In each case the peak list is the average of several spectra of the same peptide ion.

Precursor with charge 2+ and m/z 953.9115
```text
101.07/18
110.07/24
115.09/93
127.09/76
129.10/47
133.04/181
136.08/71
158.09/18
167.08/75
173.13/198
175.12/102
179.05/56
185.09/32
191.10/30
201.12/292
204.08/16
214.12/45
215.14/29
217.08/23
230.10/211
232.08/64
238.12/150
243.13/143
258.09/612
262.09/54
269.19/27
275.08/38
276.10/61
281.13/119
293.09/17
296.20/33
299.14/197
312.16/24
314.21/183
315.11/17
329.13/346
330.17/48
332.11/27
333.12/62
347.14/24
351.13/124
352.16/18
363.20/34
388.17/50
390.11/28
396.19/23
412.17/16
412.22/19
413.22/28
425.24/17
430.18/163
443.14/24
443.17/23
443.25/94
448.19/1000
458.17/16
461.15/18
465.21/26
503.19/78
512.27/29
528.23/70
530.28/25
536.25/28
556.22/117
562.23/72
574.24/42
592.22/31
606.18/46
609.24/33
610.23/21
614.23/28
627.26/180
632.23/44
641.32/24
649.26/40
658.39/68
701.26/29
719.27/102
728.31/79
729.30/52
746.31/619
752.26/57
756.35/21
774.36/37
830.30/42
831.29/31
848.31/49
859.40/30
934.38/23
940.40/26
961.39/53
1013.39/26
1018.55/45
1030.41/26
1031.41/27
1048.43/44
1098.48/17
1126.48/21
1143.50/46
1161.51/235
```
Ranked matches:
1. SLLESEDC[Carbamidomethyl]NLPSNPC[Carbamidomethyl]AT (prob. 0.99)
Modifications: carbamidomethylation on C8 and carbamidomethylation on C15
Formula: C76H123N21O32S2
Theoretical neutral mass: 1905.8084 Da
Explained intensity: 77%
Protein's organism: Homo sapiens
Order not shown by the fragments: S1-L2, E6-D7, A16-T17
Matched peaks: 133.04: imm. C(cam), 167.08: int(PS-H2O), 173.13: a2, 185.09: int(PS), 191.10: y2, 201.12: b2, 204.08: int(C[Carbamidomethyl]A-CO), 215.14: int(LE-CO), 217.08: int(ES), 230.10: int(PC[Carbamidomethyl]-CO), 232.08: int(C[Carbamidomethyl]A), 243.13: int(LE), 258.09: int(PC[Carbamidomethyl]), 275.08: int(C[Carbamidomethyl]N), 281.13: int(PSN-H2O), 296.20: b3-H2O, 299.14: int(PSN), 312.16: int(LES-H2O), 314.21: b3, 329.13: int(PC[Carbamidomethyl]A), 330.17: int(LES), 332.11: int(SED), 333.12: y3-H2O, 351.13: y3, 388.17: int(C[Carbamidomethyl]NL), 390.11: int(DC[Carbamidomethyl]N), 396.19: int(PSNP), 412.22: int(NLPS), 425.24: b4-H2O, 430.18: y4-H2O, 443.17: int(NPC[Carbamidomethyl]A), 443.25: b4, 448.19: y4, 461.15: int(ESED), 503.19: int(DC[Carbamidomethyl]NL), 512.27: b5-H2O, 530.28: b5, 556.22: int(PSNPC[Carbamidomethyl]), 562.23: y5, 627.26: int(PSNPC[Carbamidomethyl]A), 632.23: y6-NH3, 641.32: b6-H2O, 649.26: y6, 728.31: y7-H2O, 729.30: y7-NH3, 746.31: y7, 756.35: b7-H2O, 774.36: b7, 859.40: y8, 934.38: b8, 1030.41: b9-H2O, 1031.41: b9-NH3, 1048.43: b9, 1143.50: b10-H2O, 1161.51: b10

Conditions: In terms of species, the sample is from Homo sapiens. The fragments were produced by HCD.